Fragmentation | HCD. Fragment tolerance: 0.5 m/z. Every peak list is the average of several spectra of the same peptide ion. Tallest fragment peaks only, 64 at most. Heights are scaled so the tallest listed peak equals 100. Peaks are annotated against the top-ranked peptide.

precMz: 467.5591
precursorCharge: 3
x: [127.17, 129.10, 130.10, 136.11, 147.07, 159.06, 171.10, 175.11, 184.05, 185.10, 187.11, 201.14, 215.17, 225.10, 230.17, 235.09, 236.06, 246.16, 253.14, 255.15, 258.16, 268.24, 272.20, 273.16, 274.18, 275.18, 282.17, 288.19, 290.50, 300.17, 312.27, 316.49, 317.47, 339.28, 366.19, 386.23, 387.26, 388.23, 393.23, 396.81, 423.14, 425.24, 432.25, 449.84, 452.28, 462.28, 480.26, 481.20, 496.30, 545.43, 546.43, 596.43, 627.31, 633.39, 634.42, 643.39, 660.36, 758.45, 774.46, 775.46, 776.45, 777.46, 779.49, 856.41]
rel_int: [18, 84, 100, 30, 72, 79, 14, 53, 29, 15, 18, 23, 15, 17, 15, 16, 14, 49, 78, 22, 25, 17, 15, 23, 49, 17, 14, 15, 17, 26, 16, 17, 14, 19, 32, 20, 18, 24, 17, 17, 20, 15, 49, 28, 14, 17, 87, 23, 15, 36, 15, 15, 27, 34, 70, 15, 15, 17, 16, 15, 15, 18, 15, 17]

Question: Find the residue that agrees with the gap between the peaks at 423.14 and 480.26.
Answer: They sit 57.12 apart, and that matches glycine (G) (residue mass 57.02).

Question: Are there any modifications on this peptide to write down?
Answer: Yes, as follows: oxidation on M6.

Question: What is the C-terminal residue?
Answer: K (lysine).

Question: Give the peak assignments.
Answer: 147.07 (y_1 +K) | 246.16 (y_2 +V) | 432.25 (y_3 +W) | 545.43 (y_4 +L) | 273.16 (y_4++) | 660.36 (y_5 +D) | 774.46 (y_6 +N) | 253.14 (b_2 +DH) | 127.17 (b_2++) | 366.19 (b_3 +L) | 423.14 (b_4 +G) | 480.26 (b_5 +G) | 627.31 (b_6 +M[Oxidation]) | 856.41 (b_8 +ND) | 129.10 (y_1-H2O) | 130.10 (y_1-NH3) | 235.09 (b_2-H2O) | 462.28 (b_5-H2O) | 225.10 (a_2) | 452.28 (a_5 or y_7-H2O++) | 643.39 (y_11++ or y_5-NH3) | 159.06 (immonium W) | 481.20 (b_5 isotope) | 546.43 (y_4 isotope)

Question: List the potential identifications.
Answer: {"DHLGGM[Oxidation]NDLWVK": "secure, 99%"}

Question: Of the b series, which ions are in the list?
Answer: b2, b3, b4, b5, b6 and b8.

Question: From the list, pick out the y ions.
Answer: y1, y2, y3, y4, y5 and y6.